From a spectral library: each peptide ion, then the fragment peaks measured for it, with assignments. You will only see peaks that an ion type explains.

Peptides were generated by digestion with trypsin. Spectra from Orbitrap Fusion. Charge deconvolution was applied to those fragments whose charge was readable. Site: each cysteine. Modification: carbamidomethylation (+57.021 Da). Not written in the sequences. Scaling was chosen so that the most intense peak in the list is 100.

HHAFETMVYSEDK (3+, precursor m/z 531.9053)
102.055(13) <imm(E)>
104.053(44) <imm(M)>
110.071(47) <imm(H)>
120.081(37) <imm(F)>
129.102(41) <y1-H2O>
130.086(30) <y1-NH3>
136.076(70) <imm(Y)>
147.113(45) <y1>
231.096(12) <y4-NH3²⁺>
233.094(12) <internal-TM>
262.139(78) <y2>
275.126(39) <b2>
328.151(18) <b3-H2O>
346.161(15) <b3>
373.173(7) <y3-H2O>
391.183(9) <y3>
478.217(41) <y4>
493.232(14) <b4>
622.269(28) <b5>
641.276(100) <y5>
705.310(23) <b6-H2O>
723.321(31) <b6>
740.341(44) <y6>
854.368(13) <b7>
How sure: 99%

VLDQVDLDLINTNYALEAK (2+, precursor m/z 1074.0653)
147.113(28) <y1>
185.165(70) <a2>
213.160(74) <b2>
218.149(24) <y2>
244.093(100) <internal-DQ>
328.185(88) <b3>
343.162(46) <internal-DQV>
347.194(23) <y3>
456.245(72) <b4>
460.278(41) <y4>
531.314(42) <y5>
555.314(38) <b5>
808.422(23) <y7>
909.464(16) <y8>
1023.504(64) <y9>
1136.590(38) <y10>
1249.661(36) <y11>
1364.718(53) <y12>
1592.790(45) <y14>
How sure: 99%